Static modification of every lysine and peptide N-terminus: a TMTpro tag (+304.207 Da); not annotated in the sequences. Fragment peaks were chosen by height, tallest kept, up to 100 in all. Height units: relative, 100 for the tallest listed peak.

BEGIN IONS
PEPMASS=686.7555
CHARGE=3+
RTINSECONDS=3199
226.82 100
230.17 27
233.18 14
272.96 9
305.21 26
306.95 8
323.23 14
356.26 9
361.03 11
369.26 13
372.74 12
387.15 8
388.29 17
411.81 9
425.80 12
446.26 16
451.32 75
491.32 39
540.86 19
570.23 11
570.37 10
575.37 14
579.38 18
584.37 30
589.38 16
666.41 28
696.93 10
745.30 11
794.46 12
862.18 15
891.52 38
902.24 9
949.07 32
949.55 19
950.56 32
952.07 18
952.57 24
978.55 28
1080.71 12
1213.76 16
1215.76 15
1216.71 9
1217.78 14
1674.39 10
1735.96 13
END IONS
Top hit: KIMVSPQSQK
Reliability: almost certain
Mods: only the fixed ones | Formula: C73[13C]21H163N17[15N]6O24S | Error: -2.0 ppm | Intensity explained: 44% | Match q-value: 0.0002 | From protein: Solute-binding protein family 3/N-terminal domain-containing protein (Bd0689, Q6MPZ9) | Position in protein: 224-233 | Precursor neutral mass: 2057.245 Da | Residues the ladder does not order: none
Annotation: 451.32 y1 +K | 579.38 y2 +Q | 666.41 y3 +S | 794.46 y4 +Q | 891.52 y5 +P | 446.26 y5++ | 978.55 y6 +S | 369.26 b1++ +K | 425.80 b2++ +I | 491.32 b3++ +M | 1080.71 b4 +V | 540.86 b4++ | 584.37 b5++ +S | 696.93 b7++ +PQ | 575.37 b5-H2O++ | 305.21 tag ion

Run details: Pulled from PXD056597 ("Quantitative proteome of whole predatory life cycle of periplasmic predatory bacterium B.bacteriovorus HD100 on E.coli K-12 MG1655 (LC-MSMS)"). Taxon: Bdellovibrio bacteriovorus HD100. Conditions of this sample: strain: HD100 and K-12 MG1655; material: cell pellet; genotype: wild type; medium: Ca/HEPES buffer. Digestion protease: trypsin. MS used: Orbitrap Fusion Lumos.